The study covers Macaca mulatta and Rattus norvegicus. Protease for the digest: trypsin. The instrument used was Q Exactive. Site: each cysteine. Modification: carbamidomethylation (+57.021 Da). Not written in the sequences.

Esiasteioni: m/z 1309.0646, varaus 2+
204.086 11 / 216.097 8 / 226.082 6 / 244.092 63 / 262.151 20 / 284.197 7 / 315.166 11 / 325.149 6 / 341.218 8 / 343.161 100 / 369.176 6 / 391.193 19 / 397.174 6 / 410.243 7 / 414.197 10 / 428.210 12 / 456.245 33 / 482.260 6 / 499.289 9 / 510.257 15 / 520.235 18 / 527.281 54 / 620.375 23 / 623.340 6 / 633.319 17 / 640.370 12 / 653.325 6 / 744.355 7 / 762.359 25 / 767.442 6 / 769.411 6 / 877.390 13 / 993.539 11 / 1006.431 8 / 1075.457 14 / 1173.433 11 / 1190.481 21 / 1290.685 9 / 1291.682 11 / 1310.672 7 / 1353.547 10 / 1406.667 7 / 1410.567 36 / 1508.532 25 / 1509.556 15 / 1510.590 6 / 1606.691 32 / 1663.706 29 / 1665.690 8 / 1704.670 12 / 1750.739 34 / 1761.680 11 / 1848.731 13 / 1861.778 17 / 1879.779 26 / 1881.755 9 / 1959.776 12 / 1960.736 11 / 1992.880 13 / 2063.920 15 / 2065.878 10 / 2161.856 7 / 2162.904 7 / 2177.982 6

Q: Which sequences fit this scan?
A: {"NEVIAIESGPVGYDS(ph)EDELEESR": 0.99}

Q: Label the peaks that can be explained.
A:
* 216.097 = a2
* 226.082 = b2-H2O
* 244.092 = b2
* 262.151 = y2
* 284.197 = int VIA
* 315.166 = a3
* 325.149 = b3-H2O
* 343.161 = b3
* 391.193 = y3
* 456.245 = b4
* 499.289 = a5
* 510.257 = b5-NH3
* 520.235 = y4
* 527.281 = b5
* 623.340 = b6-NH3
* 633.319 = y5
* 640.370 = b6
* 744.355 = y6-H2O
* 762.359 = y6
* 769.411 = b7
* 877.390 = y7
* 1006.431 = y8
* 1075.457 = y9-H3PO4
* 1173.433 = y9
* 1190.481 = y10-H3PO4
* 1353.547 = y11-H3PO4
* 1410.567 = y12-H3PO4
* 1508.532 = y12
* 1606.691 = y14-H3PO4
* 1663.706 = y15-H3PO4
* 1704.670 = y14
* 1750.739 = y16-H3PO4
* 1761.680 = y15
* 1879.779 = y17-H3PO4
* 1960.736 = y17-NH3
* 1992.880 = y18-H3PO4

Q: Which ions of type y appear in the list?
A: y2, y3, y4, y5, y6, y7, y8, y9, y12, y14 and y15.

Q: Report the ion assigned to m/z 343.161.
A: m/z 343.161 is due to b3, that is, the first 3 residues (NEV), charge 1+.

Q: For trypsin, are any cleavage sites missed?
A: No.